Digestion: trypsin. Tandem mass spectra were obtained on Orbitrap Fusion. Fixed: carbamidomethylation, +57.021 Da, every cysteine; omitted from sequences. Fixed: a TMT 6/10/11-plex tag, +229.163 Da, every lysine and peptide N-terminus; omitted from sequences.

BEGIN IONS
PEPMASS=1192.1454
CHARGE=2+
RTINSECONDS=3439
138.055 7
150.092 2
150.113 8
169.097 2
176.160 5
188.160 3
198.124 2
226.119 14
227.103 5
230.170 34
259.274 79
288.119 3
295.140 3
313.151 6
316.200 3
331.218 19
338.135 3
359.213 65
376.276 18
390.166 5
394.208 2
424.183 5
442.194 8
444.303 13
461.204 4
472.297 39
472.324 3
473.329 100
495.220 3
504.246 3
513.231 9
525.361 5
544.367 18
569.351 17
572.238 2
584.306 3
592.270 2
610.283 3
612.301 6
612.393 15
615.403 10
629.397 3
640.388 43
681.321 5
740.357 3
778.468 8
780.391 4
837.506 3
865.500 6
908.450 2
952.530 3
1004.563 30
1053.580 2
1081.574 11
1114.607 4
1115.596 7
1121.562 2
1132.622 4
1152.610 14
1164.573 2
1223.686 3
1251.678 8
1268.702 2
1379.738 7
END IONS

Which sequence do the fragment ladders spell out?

The neutral mass is 2382.276 Da for the 2+ precursor at m/z 1192.1454.

y ladder as read from the C-terminus, with water plus a proton (19.018) as the base:
y1 376.276: +357.258 = K(+229.16)
y2 473.329: +97.053 = P
y3 544.367: +71.038 = A
y4 615.403: +71.036 = A
y5 778.468: +163.065 = Y
y7 1004.563: +226.095 = a gap that could be E + P
y8 1132.622: +128.059 = Q
What is left from the last y ion to MH+: 1250.66 = a stretch that the mass alone does not identify

From the N-terminus, the b series, with one proton (1.007) as its origin:
b1 359.213: +358.206 = E with the terminal +229.16
b2 472.297: +113.084 = L/I
b3 569.351: +97.054 = P
b4 640.388: +71.037 = A
b6 865.500: +225.112 = a gap that could be P + Q
b7 952.530: +87.030 = S
b8 1081.574: +129.044 = E
b9 1152.610: +71.036 = A
b10 1251.678: +99.068 = V
b11 1379.738: +128.060 = Q

That gives ELPA[gap 225.112]SEAVQ[gap 226.095]YAAPK; these steps do not settle the rest. L stands for leucine or isoleucine, which have the same mass.

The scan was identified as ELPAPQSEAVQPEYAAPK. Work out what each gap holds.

225.112 Da is PQ, whose residues add up to 225.111.
226.095 Da is PE, whose residues add up to 226.095.
Its calculated mass is 2382.284 Da, and the precursor gives 2382.276.

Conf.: 0.99
Assigned peaks:
- 473.329: y_2
- 359.213: b_1
- 640.388: b_4
- 472.297: b_2
- 230.170: whole tag
- 1004.563: y_7
- 331.218: a_1
- 544.367: y_3
- 376.276: y_1
- 569.351: b_3
- 612.393: a_4
- 1152.610: b_9
- 226.119: int(PQ)
- 444.303: a_2
- 1081.574: b_8
- 615.403: y_4
- 513.231: int(PQSEA)
- 442.194: int(PQSE)
- 1251.678: b_10
- 778.468: y_5
- 1115.596: y_8-NH3
- 1379.738: b_11
- 313.151: int(PQS)
- 865.500: b_6
- 612.301: int(PQSEAV)
- 227.103: int(PE)
- 390.166: int(PEY)
- 1132.622: y_8
- 461.204: int(PEYA)
- 1114.607: y_8-H2O
- 952.530: b_7
- 1223.686: a_10
- 837.506: a_6
- 288.119: int(SEA)
- 610.283: int(PAPQSE)
- 295.140: int(PQS-H2O)
- 1053.580: a_8
- 198.124: int(PQ-CO)
- 394.208: int(PAPQ)
- 169.097: int(PA)